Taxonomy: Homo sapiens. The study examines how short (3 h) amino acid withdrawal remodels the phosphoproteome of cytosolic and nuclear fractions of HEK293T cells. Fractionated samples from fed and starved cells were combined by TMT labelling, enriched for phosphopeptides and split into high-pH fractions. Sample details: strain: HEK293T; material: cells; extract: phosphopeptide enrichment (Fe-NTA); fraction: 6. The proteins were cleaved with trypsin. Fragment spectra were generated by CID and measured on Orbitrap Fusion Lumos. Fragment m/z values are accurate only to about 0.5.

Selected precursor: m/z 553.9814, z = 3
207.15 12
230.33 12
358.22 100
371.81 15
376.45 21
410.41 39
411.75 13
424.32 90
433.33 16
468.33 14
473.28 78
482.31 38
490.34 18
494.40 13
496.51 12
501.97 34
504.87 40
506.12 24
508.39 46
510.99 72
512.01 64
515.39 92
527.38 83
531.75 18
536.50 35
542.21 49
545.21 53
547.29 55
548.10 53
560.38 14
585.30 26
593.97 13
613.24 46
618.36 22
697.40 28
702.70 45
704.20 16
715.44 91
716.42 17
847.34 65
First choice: [TMT6plex]-SRS[Phospho]PIIHSPK[TMT6plex]
Est. probability: 0.60
Alternative assignments: [TMT6plex]-S[Phospho]RSPIIHSPK[TMT6plex], 0.40
Same sequence; the site is what is uncertain.
Measured neutral mass: 1658.922 Da
Interpreted peaks, assuming the first: [(358.22, "y1-H2O"), (473.28, "y2 or b2"), (510.99, "y7++"), (545.21, "b8-H3PO4++ or y8-H3PO4++"), (482.31, "b6++"), (697.40, "y4"), (585.30, "b8-H2O++ or y8-H2O++"), (376.45, "y1"), (433.33, "b6-H3PO4++"), (560.38, "y3")]